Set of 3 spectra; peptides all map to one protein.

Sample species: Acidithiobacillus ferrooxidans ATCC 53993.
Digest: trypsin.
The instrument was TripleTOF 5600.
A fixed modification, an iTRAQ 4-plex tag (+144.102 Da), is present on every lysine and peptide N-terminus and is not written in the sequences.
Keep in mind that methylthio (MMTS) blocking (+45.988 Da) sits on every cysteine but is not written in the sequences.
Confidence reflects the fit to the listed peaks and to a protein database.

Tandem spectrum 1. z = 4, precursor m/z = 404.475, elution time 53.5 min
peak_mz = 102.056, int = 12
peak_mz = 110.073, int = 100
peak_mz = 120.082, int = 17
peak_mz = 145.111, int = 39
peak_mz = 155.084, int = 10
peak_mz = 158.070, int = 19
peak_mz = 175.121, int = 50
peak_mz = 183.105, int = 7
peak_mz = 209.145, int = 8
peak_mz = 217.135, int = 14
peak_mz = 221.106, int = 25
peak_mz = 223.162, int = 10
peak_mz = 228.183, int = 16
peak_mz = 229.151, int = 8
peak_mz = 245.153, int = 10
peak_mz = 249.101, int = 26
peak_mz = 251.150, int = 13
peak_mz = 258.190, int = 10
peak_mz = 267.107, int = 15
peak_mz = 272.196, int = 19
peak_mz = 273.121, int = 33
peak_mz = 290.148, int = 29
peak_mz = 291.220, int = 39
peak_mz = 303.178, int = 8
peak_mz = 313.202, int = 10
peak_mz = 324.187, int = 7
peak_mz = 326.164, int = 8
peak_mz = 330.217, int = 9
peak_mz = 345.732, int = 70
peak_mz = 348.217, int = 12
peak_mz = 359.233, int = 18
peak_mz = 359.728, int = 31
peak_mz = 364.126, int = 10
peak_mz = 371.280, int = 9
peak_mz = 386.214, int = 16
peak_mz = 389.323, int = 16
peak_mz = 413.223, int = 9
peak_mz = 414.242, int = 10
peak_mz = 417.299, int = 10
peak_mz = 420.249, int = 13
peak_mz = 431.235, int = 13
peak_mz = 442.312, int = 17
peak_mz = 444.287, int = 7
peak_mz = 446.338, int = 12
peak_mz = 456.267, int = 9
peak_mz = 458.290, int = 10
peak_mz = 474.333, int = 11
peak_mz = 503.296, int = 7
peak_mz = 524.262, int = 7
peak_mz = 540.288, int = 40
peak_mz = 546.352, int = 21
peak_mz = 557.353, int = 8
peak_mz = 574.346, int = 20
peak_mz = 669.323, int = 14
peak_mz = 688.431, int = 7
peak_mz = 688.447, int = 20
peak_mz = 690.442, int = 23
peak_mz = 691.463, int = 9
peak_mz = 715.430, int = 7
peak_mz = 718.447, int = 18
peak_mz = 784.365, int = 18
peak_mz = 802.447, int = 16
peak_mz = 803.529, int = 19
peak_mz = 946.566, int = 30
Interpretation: KGPFIDEHLDR
Conf.: 0.99
Identified fragments: 102.056 immonium E; 110.073 immonium H; 120.082 immonium F; 145.111 intact tag; 175.121 y1; 229.151 b2-NH3 2+; 273.121 y2-NH3; 290.148 y2; 326.164 y5-H2O 2+; 359.728 b4 2+; 417.299 b1; 446.338 a2; 474.333 b2; 540.288 y4; 669.323 y5; 718.447 b4; 784.365 y6; 946.566 b6

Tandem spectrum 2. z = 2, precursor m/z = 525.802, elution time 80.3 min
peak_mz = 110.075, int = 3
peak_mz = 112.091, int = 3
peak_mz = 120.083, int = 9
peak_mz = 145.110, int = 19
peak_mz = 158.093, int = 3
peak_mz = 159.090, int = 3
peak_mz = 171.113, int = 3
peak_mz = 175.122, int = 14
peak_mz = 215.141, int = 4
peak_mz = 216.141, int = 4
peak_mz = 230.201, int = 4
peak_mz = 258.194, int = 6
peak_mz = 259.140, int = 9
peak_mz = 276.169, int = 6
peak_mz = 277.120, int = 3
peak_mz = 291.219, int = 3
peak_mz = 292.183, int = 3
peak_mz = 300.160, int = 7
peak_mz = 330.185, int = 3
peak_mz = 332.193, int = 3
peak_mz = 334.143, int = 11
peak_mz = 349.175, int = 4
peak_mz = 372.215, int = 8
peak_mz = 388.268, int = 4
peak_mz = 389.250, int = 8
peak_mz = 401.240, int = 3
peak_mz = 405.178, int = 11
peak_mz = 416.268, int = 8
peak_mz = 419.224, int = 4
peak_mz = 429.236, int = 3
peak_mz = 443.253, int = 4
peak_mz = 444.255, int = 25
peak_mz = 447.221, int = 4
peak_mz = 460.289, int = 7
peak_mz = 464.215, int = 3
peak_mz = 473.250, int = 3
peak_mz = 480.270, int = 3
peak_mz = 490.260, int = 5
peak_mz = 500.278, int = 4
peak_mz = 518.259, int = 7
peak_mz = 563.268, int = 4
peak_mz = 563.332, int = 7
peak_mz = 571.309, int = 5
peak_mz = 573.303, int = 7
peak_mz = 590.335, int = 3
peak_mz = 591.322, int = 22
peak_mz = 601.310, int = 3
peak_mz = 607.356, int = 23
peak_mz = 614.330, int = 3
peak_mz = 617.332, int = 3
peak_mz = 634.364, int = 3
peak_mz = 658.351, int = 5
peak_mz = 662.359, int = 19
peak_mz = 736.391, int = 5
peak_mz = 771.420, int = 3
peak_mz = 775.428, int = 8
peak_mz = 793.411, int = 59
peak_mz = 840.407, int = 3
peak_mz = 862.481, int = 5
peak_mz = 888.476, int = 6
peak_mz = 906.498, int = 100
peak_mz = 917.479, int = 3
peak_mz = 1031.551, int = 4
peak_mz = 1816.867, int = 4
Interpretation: LGEFALTR
Conf.: 0.99
Identified fragments: 120.083 immonium F; 145.110 intact tag; 158.093 y1-NH3; 175.122 y1; 230.201 a1; 258.194 b1; 259.140 y2-NH3; 276.169 y2; 277.120 internal EF; 389.250 y3; 405.178 internal GEFA; 416.268 a3; 443.253 y4-NH3; 444.255 b3; 460.289 y4; 563.332 a4; 590.335 y5-NH3; 591.322 b4; 607.356 y5; 634.364 a5; 662.359 b5; 736.391 y6; 793.411 y7

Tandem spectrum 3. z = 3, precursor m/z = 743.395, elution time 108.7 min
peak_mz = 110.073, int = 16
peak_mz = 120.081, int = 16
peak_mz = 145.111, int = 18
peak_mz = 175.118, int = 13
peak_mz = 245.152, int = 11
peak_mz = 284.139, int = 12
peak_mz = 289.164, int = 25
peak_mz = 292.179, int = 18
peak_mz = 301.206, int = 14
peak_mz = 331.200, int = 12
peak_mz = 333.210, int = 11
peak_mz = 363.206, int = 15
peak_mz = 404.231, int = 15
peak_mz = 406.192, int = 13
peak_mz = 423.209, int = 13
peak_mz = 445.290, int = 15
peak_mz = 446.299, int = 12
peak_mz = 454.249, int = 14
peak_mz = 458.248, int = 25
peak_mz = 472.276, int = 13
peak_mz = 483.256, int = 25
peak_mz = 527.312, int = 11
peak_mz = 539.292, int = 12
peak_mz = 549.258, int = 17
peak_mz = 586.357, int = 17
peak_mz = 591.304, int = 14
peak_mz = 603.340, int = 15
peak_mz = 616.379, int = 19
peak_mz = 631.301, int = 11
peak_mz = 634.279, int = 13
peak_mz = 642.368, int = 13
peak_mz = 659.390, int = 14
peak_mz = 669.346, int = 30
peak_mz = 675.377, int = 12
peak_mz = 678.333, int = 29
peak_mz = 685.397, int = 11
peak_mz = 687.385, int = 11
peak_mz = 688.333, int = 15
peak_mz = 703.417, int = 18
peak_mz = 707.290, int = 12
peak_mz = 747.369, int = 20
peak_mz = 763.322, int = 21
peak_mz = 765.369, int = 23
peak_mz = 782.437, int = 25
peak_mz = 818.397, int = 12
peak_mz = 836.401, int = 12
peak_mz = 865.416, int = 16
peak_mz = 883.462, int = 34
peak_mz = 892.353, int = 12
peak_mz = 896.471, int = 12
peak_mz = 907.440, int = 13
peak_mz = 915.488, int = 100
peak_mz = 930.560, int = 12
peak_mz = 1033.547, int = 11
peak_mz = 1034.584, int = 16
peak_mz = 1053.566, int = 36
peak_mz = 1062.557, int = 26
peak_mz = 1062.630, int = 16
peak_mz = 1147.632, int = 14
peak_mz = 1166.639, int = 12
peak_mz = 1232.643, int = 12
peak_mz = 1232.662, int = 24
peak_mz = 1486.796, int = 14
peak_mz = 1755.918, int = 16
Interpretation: RSTITPDFIGLTISVHNGR
Conf.: 0.90
Identified fragments: 110.073 immonium H; 120.081 immonium F; 175.118 y1; 301.206 b1; 458.248 b7 2+; 669.346 y6; 685.397 b5-H2O; 703.417 b5; 883.462 y8; 915.488 b7; 1053.566 y10; 1062.557 b8; 1166.639 y11; 1232.662 b10

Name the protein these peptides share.
Small ribosomal subunit protein uS19 (rpsS, B5ELY3).

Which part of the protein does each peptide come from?
KGPFIDEHLDR (7-17), RSTITPDFIGLTISVHNGR (37-55), LGEFALTR (71-78).

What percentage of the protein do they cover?
38 of its 91 residues (42%).